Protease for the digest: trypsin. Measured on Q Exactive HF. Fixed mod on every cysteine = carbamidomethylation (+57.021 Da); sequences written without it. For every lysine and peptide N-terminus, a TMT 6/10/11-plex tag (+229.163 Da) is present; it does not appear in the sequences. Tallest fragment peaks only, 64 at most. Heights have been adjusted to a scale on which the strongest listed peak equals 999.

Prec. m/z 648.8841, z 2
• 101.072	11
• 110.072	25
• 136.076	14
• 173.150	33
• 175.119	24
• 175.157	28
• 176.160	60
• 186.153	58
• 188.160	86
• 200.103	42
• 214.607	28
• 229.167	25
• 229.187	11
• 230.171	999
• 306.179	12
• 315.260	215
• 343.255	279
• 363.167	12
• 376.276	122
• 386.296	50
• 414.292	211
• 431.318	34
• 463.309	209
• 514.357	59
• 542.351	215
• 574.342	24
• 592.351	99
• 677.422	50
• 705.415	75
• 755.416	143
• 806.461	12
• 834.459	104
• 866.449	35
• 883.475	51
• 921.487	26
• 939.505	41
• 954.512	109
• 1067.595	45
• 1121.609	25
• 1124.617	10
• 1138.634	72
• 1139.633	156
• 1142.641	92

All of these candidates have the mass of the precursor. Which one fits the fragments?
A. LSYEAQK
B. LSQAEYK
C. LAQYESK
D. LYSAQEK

Option: C; peptide: LAQYESK. In terms of matched b and y ions, the counts are 4 for A, 4 for B, 12 for C and 4 for D.

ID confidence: very strong
Assigned peaks: 230.171: cleaved tag; 343.255: b1; 542.351: b3; 315.260: a1; 414.292: b2; 463.309: y2; 755.416: y4; 376.276: y1; 954.512: y6; 834.459: b5; 592.351: y3; 705.415: b4; 514.357: a3; 883.475: y5; 386.296: a2; 677.422: a4; 200.103: internal-AQ; 866.449: y5-17; 921.487: b6; 574.342: y3-18; 136.076: imm Y; 363.167: internal-AQY; 806.461: a5; 101.072: imm Q